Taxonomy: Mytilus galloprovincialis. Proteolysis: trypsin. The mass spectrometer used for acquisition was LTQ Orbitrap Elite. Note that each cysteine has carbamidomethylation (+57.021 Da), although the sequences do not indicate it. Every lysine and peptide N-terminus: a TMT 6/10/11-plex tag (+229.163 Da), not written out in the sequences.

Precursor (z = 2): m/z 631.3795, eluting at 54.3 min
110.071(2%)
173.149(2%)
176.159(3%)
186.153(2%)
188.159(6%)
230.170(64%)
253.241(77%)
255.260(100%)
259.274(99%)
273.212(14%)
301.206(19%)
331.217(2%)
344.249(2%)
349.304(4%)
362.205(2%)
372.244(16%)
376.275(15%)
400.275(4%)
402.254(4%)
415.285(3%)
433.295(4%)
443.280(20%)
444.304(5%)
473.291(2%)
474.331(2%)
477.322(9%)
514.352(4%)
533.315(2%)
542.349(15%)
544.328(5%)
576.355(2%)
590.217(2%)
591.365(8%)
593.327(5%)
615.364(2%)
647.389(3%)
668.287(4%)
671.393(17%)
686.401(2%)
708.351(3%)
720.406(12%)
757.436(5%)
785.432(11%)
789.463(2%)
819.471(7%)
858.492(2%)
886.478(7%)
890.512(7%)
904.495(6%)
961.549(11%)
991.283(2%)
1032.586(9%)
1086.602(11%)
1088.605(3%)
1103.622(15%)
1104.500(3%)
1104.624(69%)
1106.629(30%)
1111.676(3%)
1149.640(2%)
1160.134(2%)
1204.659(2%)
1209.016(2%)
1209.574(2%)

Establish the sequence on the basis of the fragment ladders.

Precursor m/z 631.3795 at 2+ works out to 1260.744 Da neutral mass.

Starting from water plus a proton (19.018), the y series reads from the C-terminus:
y1 376.275: +357.257 = K(+229.16)
y2 477.322: +101.047 = T
y3 591.365: +114.043 = N
y4 720.406: +129.041 = E
y5 819.471: +99.065 = V
y6 890.512: +71.041 = A
y7 961.549: +71.037 = A
Delta (MH+ - last y): 300.20 = A with the terminal +229.16

b-ion ladder, read starting at the N-terminus, from a single proton (1.007):
b1 301.206: +300.199 = A with the terminal +229.16
b2 372.244: +71.038 = A
b3 443.280: +71.036 = A
b4 542.349: +99.069 = V
b5 671.393: +129.044 = E
b6 785.432: +114.039 = N
b7 886.478: +101.046 = T
From the final b ion to the whole peptide (MH+ minus water): 357.26 = K(+229.16)

With a calculated mass of 1260.744 Da, AAAVENTK is the matched peptide.

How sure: very high, 99%
Ions assigned: 230.170 intact tag | 443.280 b3 | 301.206 b1 | 671.393 b5 | 372.244 b2 | 376.275 y1 | 542.349 b4 | 273.212 a1 | 720.406 y4 | 961.549 y7 | 785.432 b6 | 477.322 y2 | 591.365 y3 | 886.478 b7 | 890.512 y6 | 819.471 y5 | 757.436 a6 | 514.352 a4 | 415.285 a3 | 344.249 a2